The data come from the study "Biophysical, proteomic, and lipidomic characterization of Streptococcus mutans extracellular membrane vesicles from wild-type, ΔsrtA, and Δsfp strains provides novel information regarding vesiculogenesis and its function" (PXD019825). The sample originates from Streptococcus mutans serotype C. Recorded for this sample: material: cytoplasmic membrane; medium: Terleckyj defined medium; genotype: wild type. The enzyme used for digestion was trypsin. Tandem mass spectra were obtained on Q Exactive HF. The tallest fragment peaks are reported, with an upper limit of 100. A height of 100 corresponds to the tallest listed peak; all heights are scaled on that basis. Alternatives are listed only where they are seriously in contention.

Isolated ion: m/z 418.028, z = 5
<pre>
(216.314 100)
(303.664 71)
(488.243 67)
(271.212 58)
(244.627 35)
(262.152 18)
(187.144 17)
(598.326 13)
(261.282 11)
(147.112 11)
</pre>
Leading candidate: MKINQYIDHTLLKPESR [0.60]
Observed mass: 2085.104 Da
Fragment ions:
y4	488.243
y4++	244.627
y2	262.152
y10++	598.326